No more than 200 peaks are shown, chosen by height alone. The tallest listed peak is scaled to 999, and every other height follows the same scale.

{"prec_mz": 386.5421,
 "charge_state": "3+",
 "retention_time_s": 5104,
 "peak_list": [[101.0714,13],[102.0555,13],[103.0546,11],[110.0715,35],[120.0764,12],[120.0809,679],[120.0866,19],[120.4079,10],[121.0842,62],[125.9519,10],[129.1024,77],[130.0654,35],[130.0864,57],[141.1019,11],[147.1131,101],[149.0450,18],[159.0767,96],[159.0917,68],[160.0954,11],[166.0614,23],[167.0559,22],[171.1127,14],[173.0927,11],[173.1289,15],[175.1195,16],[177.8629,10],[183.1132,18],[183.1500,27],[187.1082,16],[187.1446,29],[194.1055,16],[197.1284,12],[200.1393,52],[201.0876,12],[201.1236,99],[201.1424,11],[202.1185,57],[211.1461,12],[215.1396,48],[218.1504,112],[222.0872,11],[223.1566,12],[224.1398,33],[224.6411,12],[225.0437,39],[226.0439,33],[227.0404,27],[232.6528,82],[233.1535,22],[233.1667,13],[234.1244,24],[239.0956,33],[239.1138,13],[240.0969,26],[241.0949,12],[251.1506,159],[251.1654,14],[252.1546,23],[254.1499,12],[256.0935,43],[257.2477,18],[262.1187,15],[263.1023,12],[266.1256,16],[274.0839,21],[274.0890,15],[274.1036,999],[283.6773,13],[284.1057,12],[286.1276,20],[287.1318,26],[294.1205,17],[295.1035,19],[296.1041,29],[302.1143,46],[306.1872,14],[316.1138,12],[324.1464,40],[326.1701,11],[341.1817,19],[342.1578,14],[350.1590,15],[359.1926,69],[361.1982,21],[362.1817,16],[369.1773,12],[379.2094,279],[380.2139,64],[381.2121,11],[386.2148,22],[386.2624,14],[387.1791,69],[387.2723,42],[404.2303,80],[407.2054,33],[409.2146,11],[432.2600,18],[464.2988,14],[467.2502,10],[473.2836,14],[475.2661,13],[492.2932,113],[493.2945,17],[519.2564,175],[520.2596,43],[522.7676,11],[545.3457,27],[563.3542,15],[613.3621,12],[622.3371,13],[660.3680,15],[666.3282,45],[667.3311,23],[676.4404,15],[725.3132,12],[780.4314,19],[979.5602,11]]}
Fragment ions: 120.0809 immonium F, 379.2094 b3+, 519.2564 y4+, 251.1506 b2+, 492.2932 b4+, 218.1504 y2+, 147.1131 y1+, 201.1236 y2-NH3+, 404.2303 y3+, 129.1024 y1-H2O+, 159.0917 immonium W, 380.2139 b3+ isotope, 121.0842 immonium F isotope, 130.0864 y1-NH3+, 200.1393 y2-H2O+, 302.1143 internal-DW, 666.3282 y5+, 520.2596 y4+ isotope, 110.0715 immonium H, 252.1546 b2+ isotope, 667.3311 y5+ isotope, 361.1982 b3-H2O+, 493.2945 b4+ isotope, 362.1817 b3-NH3+, 266.1256 internal-HQ, 194.1055 y3-NH3++, 464.2988 a4+, 475.2661 b4-NH3+, 622.3371 b5-NH3+, 101.0714 immonium Q, 263.1023 internal-FD, 223.1566 a2+, 522.7676 y8++, 160.0954 immonium W isotope, 201.1424 y2-H2O+ isotope
Best hit: IHQIFDWAK
P(correct): 0.50
Other contenders: IHQLFDWAK [0.50]
Neutral mass: 1156.604 Da

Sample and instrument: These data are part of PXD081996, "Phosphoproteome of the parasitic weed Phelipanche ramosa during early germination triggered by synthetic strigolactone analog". Conditions of this sample: organism: Phelipanche ramosa; material: seeds. Cleavage enzyme: trypsin. Acquisition: HCD on Orbitrap Exploris 240.